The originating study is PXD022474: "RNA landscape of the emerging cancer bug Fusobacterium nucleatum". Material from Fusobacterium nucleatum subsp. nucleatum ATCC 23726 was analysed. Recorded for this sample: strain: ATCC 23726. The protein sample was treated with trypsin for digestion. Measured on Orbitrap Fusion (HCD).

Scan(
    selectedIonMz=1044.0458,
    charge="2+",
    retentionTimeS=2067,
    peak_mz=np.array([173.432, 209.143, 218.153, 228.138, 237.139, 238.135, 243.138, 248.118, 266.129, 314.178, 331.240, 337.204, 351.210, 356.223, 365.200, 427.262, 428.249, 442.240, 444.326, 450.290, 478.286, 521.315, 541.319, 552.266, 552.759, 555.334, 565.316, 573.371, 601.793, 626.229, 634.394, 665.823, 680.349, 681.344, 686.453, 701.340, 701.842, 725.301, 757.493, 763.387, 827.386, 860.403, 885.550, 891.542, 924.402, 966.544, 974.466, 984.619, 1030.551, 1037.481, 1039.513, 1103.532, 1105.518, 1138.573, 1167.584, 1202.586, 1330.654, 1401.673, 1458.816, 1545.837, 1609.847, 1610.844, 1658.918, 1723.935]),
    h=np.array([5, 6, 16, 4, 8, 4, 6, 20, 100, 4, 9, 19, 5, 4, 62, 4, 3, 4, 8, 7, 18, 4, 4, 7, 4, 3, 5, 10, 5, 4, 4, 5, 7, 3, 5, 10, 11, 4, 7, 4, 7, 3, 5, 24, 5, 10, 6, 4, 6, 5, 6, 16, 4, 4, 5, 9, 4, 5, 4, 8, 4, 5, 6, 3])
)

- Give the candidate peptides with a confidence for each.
  GAHVISDM(ox)FEVQAIELIAK
Certainty: 0.99

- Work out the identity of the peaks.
  * 218.153 = y2
* 331.240 = y3
* 444.326 = y4
* 573.371 = y5
* 686.453 = y6
* 757.493 = y7
* 885.550 = y8
* 984.619 = y9
* 1609.847 = y14
* 266.129 = b3
* 365.200 = b4
* 478.286 = b5
* 565.316 = b6
* 680.349 = b7
* 827.386 = b8
* 974.466 = b9
* 601.793 = b11^2+
* 665.823 = b12^2+
* 1401.673 = b13
* 701.340 = b13^2+
* 1458.816 = y13-64
* 1545.837 = y14-64
* 1658.918 = y15-64
* 248.118 = b3-18
* 763.387 = b8-64
* 1138.573 = b11-64
* 238.135 = a3
* 337.204 = a4
* 450.290 = a5
* 209.143 = internal HV-28
* 228.138 = internal VQ
* 237.139 = internal HV
* 243.138 = internal IE
* 314.178 = internal AIE
* 356.223 = internal IEL
* 427.262 = internal AIEL
* 442.240 = internal QAIE
* 701.842 = b13^2+ 13C
* 1610.844 = y14 13C

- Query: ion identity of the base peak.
  The ion b3 gives the peak at m/z 266.129; it corresponds to the first 3 residues (GAH), charge 1+.